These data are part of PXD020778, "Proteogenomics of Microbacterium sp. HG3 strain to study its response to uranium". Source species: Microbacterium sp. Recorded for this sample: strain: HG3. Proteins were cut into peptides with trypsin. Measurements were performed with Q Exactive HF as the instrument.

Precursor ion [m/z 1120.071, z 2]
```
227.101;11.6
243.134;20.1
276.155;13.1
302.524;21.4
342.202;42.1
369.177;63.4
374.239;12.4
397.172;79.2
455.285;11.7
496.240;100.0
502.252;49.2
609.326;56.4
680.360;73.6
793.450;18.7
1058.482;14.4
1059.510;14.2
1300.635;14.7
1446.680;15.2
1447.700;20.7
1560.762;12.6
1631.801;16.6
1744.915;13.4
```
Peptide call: (-17.03)-QADVVLALFLQGNHFTPEEK
Assignment confidence: probable, 90%
Modified residues: cyclisation to pyroglutamate on the N-terminus; Chemical formula: C103H155N25O31; Theoretical neutral mass: 2238.1321 Da; Intensity explained: 71%; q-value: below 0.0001; Stretches of unproven order: Q1-V4, F9-Q11, G12-T16, P17-E18, E19-K20
Annotated peaks:
```
227.101;11.6 [int. PE]
243.134;20.1 [n/a]
276.155;13.1 [y2]
302.524;21.4 [n/a]
342.202;42.1 [n/a]
369.177;63.4 [a4]
374.239;12.4 [n/a]
397.172;79.2 [b4]
455.285;11.7 [n/a]
496.240;100.0 [b5]
502.252;49.2 [y4]
609.326;56.4 [b6]
680.360;73.6 [b7]
793.450;18.7 [b8]
1058.482;14.4 [y9]
1059.510;14.2 [n/a]
1300.635;14.7 [n/a]
1446.680;15.2 [y12]
1447.700;20.7 [n/a]
1560.762;12.6 [n/a]
1631.801;16.6 [n/a]
1744.915;13.4 [n/a]
```